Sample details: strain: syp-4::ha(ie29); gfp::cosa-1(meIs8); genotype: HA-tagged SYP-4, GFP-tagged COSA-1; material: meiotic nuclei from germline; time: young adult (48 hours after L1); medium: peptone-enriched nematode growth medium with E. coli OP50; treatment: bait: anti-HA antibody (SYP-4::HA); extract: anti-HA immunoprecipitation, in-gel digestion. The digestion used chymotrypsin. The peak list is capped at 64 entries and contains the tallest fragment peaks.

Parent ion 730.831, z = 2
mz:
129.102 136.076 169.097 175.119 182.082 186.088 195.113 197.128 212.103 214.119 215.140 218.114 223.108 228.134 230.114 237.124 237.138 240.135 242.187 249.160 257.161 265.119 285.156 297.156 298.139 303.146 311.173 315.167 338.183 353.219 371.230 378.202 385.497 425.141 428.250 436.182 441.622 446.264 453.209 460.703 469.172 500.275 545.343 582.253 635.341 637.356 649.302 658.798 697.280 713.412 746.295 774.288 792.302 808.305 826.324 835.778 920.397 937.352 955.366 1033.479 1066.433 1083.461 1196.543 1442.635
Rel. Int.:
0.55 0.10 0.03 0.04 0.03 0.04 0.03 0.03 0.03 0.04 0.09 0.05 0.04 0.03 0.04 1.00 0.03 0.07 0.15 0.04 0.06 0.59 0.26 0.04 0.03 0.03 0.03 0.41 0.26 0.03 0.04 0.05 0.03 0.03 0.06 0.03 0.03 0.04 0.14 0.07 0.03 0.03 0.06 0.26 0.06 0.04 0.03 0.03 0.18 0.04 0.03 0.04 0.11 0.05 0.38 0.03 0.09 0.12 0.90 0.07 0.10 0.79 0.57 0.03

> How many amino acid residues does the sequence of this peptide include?
It contains 11 residues.

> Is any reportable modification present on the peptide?
The answer is no.

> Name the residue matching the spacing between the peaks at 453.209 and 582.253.
The match is glutamate (E): gap 129.044, residue mass 129.043.

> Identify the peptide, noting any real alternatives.
1. TYLKEEDEDRY 0.99

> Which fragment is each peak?
* 136.076 = imm(Y)
* 182.082 = y1
* 237.124 = a2
* 242.187 = int(LK)
* 265.119 = b2
* 338.183 = y2
* 353.219 = int(LKE-H2O)
* 371.230 = int(LKE)
* 378.202 = b3
* 436.182 = y3-NH3
* 453.209 = y3
* 500.275 = int(LKEE)
* 582.253 = y4
* 635.341 = b5
* 697.280 = y5
* 808.305 = y6-H2O
* 826.324 = y6
* 937.352 = y7-H2O
* 955.366 = y7
* 1066.433 = y8-NH3
* 1083.461 = y8
* 1196.543 = y9

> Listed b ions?
b2, b3 and b5.

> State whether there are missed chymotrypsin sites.
The count is 2, after Y2 and L3.

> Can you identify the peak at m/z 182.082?
The ion at m/z 182.082 is y1, corresponding to the last residue (Y), charge 1+.